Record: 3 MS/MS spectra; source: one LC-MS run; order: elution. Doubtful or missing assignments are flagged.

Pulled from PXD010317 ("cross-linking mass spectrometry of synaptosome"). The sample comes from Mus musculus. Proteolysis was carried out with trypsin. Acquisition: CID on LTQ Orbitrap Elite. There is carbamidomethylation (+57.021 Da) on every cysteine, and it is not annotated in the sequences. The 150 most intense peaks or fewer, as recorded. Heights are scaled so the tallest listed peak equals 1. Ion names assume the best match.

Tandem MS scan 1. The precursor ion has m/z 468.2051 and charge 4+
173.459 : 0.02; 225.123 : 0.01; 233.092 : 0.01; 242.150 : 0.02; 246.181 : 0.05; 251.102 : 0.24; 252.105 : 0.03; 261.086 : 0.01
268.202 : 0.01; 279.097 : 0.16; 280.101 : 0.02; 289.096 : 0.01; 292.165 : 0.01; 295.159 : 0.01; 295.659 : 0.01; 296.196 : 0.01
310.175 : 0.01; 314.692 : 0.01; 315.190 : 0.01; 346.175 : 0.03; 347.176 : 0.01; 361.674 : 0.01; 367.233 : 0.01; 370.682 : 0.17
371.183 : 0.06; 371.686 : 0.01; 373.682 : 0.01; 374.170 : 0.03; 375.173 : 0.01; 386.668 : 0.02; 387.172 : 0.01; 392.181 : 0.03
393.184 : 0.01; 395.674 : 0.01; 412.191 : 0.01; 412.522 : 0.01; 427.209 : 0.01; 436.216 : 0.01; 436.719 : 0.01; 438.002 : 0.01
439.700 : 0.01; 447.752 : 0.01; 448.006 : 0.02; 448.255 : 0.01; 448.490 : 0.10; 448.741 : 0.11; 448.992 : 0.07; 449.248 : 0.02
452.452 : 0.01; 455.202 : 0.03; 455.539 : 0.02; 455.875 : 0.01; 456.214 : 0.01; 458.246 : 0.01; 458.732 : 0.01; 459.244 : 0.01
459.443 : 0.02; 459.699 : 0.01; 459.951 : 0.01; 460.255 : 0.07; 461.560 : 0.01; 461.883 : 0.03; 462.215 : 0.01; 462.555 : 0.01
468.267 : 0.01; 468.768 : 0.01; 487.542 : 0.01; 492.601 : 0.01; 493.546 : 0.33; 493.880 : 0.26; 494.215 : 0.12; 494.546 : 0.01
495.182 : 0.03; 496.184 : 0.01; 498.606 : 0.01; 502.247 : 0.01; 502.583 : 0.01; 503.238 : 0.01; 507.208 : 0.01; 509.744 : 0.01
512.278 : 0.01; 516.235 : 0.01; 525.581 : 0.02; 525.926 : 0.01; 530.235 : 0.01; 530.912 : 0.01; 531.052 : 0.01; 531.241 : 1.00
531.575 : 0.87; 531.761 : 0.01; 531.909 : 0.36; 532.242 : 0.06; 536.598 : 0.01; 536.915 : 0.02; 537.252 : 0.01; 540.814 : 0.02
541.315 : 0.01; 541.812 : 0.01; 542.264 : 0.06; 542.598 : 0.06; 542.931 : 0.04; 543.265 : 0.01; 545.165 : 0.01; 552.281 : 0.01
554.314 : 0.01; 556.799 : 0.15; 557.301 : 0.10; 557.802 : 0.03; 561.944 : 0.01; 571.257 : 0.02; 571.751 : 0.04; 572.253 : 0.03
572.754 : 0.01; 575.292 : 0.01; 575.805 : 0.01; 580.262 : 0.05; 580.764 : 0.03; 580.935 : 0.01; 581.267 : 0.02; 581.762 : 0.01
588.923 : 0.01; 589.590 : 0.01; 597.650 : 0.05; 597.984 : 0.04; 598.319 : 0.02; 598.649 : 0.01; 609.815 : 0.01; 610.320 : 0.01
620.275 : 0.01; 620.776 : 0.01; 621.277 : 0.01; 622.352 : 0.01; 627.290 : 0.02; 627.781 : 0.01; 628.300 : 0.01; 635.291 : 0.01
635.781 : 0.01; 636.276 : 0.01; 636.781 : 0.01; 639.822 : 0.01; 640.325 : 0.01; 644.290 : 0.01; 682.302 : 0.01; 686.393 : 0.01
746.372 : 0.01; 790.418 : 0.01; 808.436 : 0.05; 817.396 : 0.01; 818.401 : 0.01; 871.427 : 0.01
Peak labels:
| m/z | ion |
|---|---|
| 509.74 | y8++ |
| 412.19 | y10+++ +SE |
| 682.30 | y11++ +E |
| 455.20 | y11+++ |
| 493.55 | y12+++ +D |
| 531.24 | y13+++ +L |
| 279.10 | b2 +DY |
| 392.18 | b3 +L |
| 507.21 | b4 +D |
| 261.09 | b2-H2O |
| 374.17 | b3-H2O |
| 251.10 | a2 |
| 252.11 | a2 isotope |
| 280.10 | b2 isotope |
| 375.17 | b3-H2O isotope |
| 393.18 | b3 isotope |
| 412.52 | y10+++ isotope |
| 455.54 | y11+++ isotope |
| 455.88 | y11+++ 2nd isotope |
| 493.88 | y12+++ isotope |
| 494.22 | y12+++ 2nd isotope |
| 494.55 | y12+++ 3rd isotope |
| 531.58 | y13+++ isotope |
| 531.91 | y13+++ 2nd isotope |
| 532.24 | y13+++ 3rd isotope |
Peptide call: DYLDESEHANYDRSR
Confidence in the match: 70%
Close rivals: something unlisted, probability 30%

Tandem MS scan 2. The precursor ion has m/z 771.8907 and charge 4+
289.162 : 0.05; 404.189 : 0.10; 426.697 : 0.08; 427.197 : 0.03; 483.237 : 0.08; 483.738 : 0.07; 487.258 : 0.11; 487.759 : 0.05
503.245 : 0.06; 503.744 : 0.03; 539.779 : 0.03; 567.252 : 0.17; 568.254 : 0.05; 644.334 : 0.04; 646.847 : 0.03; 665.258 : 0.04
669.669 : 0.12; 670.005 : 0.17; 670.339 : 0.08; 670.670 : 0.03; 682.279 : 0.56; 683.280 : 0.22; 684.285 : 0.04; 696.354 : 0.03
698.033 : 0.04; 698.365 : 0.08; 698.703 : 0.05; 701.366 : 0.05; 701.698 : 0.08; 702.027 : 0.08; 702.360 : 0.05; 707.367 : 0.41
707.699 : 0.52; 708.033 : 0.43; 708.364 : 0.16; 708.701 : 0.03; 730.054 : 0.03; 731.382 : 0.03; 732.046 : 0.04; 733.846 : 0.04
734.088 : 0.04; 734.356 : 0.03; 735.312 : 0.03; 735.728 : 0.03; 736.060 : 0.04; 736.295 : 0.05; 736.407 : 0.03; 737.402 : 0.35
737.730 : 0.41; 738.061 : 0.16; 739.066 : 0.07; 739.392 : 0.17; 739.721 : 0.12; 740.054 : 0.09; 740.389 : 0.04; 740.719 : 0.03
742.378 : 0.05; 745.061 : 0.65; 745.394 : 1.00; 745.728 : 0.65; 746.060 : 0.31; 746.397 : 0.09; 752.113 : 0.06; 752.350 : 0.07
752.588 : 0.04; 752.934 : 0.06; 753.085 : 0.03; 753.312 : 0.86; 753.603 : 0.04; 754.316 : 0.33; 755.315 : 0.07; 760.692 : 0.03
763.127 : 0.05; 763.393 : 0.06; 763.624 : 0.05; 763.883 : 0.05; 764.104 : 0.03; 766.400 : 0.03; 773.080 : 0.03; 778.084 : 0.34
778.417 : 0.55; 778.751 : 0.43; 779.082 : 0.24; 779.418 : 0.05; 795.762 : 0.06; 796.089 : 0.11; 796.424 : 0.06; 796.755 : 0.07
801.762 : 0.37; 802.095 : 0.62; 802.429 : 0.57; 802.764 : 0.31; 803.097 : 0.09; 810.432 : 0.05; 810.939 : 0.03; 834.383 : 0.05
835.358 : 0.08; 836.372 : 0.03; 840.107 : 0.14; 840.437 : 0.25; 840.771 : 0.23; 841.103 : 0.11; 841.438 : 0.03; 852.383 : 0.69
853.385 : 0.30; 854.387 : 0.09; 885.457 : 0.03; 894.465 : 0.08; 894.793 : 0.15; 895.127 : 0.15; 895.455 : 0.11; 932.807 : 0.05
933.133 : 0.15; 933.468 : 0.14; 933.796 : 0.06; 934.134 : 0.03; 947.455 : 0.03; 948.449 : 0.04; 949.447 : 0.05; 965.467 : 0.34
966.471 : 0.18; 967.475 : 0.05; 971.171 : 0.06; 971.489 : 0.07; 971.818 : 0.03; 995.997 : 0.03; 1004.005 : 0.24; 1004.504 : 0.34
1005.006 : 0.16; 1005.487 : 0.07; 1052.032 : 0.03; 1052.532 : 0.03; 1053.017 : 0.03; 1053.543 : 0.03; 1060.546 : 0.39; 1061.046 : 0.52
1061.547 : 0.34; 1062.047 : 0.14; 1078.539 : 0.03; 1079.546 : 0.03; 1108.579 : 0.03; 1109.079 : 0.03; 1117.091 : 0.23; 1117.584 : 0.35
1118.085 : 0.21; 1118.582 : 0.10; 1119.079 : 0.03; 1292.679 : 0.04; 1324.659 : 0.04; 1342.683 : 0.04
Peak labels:
| m/z | ion |
|---|---|
| 289.16 | y2 +NR |
| 404.19 | y3 +D |
| 567.25 | y4 +Y |
| 682.28 | y5 +D |
| 753.31 | y6 +A |
| 852.38 | y7 +V |
| 426.70 | y7++ |
| 965.47 | y8 +I |
| 483.24 | y8++ |
| 1078.54 | y9 +I |
| 539.78 | y9++ |
| 1053.02 | y20++ |
| 810.43 | b16++ |
| 1004.01 | b20++ |
| 669.67 | b20+++ |
| 1060.55 | b21++ +I |
| 707.37 | b21+++ |
| 1117.09 | b22++ +I |
| 745.06 | b22+++ |
| 778.08 | b23+++ +V |
| 801.76 | b24+++ +A |
| 840.11 | b25+++ +D |
| 894.47 | b26+++ +Y |
| 932.81 | b27+++ +D |
| 665.26 | y5-NH3 |
| 735.31 | y6-H2O |
| 736.30 | y6-NH3 |
| 834.38 | y7-H2O |
| 835.36 | y7-NH3 |
| 947.46 | y8-H2O |
| 948.45 | y8-NH3 |
| 1052.03 | b21-NH3++ |
| 1108.58 | b22-NH3++ |
| 427.20 | y7++ isotope |
| 483.74 | y8++ isotope |
| 568.25 | y4 isotope |
| 670.01 | b20+++ isotope |
| 670.34 | b20+++ 2nd isotope |
| 670.67 | b20+++ 3rd isotope |
| 683.28 | y5 isotope |
| 684.29 | y5 2nd isotope |
| 707.70 | b21+++ isotope |
| 708.03 | b21+++ 2nd isotope |
| 708.36 | b21+++ 3rd isotope |
| 745.39 | b22+++ isotope |
| 745.73 | b22+++ 2nd isotope |
| 746.06 | b22+++ 3rd isotope |
| 754.32 | y6 isotope |
| 755.32 | y6 2nd isotope |
| 778.42 | b23+++ isotope |
| 778.75 | b23+++ 2nd isotope |
| 779.08 | b23+++ 3rd isotope |
| 802.10 | b24+++ isotope |
| 802.43 | b24+++ 2nd isotope |
| 802.76 | b24+++ 3rd isotope |
| 810.94 | b16++ isotope |
| 840.44 | b25+++ isotope |
| 840.77 | b25+++ 2nd isotope |
| 841.10 | b25+++ 3rd isotope |
| 853.39 | y7 isotope |
| 854.39 | y7 2nd isotope |
| 894.79 | b26+++ isotope |
| 895.13 | b26+++ 2nd isotope |
| 895.46 | b26+++ 3rd isotope |
| 933.13 | b27+++ isotope |
| 933.47 | b27+++ 2nd isotope |
| 933.80 | b27+++ 3rd isotope |
| 949.45 | y8-NH3 isotope |
| 966.47 | y8 isotope |
| 967.48 | y8 2nd isotope |
| 1004.50 | b20++ isotope |
| 1005.01 | b20++ 2nd isotope |
| 1052.53 | b21-NH3++ isotope |
| 1061.05 | b21++ isotope |
| 1061.55 | b21++ 2nd isotope |
| 1062.05 | b21++ 3rd isotope |
| 1079.55 | y9 isotope |
| 1109.08 | b22-NH3++ isotope |
| 1117.58 | b22++ isotope |
| 1118.09 | b22++ 2nd isotope |
| 1118.58 | b22++ 3rd isotope |
Peptide call: GRSPGQLQRPTGVAVDTNGDIIVADYDNR
Confidence in the match: 90%

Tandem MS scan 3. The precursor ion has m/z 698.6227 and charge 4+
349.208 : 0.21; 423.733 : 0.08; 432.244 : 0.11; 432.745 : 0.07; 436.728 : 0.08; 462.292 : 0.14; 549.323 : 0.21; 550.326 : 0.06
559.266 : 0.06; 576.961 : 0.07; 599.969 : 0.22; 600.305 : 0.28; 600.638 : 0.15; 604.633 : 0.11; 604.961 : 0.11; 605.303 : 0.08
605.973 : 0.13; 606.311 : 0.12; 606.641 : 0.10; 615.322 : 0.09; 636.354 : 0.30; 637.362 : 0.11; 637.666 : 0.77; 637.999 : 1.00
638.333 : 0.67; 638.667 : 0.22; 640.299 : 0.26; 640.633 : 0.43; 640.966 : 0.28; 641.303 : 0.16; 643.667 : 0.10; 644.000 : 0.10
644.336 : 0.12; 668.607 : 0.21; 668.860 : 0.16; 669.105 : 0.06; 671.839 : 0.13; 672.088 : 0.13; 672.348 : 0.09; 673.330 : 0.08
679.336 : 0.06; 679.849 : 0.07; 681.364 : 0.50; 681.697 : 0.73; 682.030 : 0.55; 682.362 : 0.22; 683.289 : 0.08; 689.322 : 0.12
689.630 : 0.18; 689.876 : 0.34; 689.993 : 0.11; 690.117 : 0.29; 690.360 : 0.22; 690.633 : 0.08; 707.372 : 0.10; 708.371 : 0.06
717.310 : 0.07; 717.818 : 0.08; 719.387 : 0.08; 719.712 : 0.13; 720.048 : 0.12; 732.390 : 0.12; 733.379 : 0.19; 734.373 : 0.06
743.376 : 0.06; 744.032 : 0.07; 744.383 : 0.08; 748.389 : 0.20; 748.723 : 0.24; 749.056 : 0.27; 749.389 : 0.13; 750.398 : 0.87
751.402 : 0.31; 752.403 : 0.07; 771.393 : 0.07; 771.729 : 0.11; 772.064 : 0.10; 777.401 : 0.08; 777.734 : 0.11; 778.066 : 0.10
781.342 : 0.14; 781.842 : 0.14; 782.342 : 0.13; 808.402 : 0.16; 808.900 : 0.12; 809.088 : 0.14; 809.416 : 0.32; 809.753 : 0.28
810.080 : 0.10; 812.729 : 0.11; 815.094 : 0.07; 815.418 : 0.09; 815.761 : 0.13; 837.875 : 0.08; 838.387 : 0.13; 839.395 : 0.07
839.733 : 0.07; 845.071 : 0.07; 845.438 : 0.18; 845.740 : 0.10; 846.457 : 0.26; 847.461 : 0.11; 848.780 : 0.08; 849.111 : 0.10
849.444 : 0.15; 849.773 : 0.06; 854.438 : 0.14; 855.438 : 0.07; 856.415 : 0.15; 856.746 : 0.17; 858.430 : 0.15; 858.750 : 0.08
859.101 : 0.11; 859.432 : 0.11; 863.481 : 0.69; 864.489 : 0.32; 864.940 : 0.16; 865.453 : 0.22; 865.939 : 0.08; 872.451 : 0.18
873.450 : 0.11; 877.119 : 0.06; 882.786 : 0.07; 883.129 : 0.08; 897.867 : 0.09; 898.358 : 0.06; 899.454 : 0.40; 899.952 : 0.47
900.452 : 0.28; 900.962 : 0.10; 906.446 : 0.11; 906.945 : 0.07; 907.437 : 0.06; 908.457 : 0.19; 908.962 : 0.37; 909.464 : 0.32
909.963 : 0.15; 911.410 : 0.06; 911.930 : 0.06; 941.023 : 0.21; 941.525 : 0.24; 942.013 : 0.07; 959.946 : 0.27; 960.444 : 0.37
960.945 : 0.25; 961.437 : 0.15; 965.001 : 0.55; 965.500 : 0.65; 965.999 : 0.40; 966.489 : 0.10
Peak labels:
| m/z | ion |
|---|---|
| 349.21 | y3 +TTK |
| 462.29 | y4 +I |
| 549.32 | y5 +S |
| 636.35 | y6 +S |
| 750.40 | y7 +N |
| 863.48 | y8 +I |
| 432.24 | y8++ |
| 808.40 | b14++ |
| 864.94 | b15++ +L |
| 576.96 | b15+++ |
| 908.46 | b16++ +S |
| 605.97 | b16+++ |
| 965.00 | b17++ +I |
| 643.67 | b17+++ |
| 681.36 | b18+++ +I |
| 748.39 | b20+++ +NS |
| 777.40 | b21+++ +S |
| 815.09 | b22+++ +I |
| 848.78 | b23+++ +T |
| 732.39 | y7-H2O |
| 733.38 | y7-NH3 |
| 846.46 | y8-NH3 |
| 423.73 | y8-NH3++ |
| 734.37 | b13-NH3++ |
| 899.45 | b16-H2O++ |
| 432.75 | y8++ isotope |
| 550.33 | y5 isotope |
| 606.31 | b16+++ isotope |
| 606.64 | b16+++ 2nd isotope |
| 637.36 | y6 isotope |
| 644.00 | b17+++ isotope |
| 644.34 | b17+++ 2nd isotope |
| 681.70 | b18+++ isotope |
| 682.03 | b18+++ 2nd isotope |
| 682.36 | b18+++ 3rd isotope |
| 748.72 | b20+++ isotope |
| 749.06 | b20+++ 2nd isotope |
| 749.39 | b20+++ 3rd isotope |
| 751.40 | y7 isotope |
| 752.40 | y7 2nd isotope |
| 777.73 | b21+++ isotope |
| 778.07 | b21+++ 2nd isotope |
| 808.90 | b14++ isotope |
| 847.46 | y8-NH3 isotope |
| 849.11 | b23+++ isotope |
| 849.44 | b23+++ 2nd isotope |
| 849.77 | b23+++ 3rd isotope |
| 864.49 | y8 isotope |
| 899.95 | b16-H2O++ isotope |
| 900.45 | b16-H2O++ 2nd isotope |
| 908.96 | b16++ isotope |
| 909.46 | b16++ 2nd isotope |
| 909.96 | b16++ 3rd isotope |
| 965.50 | b17++ isotope |
| 966.00 | b17++ 2nd isotope |
Peptide call: KISTPVDVNNREMMLSIINSSITTK
Confidence in the match: 90%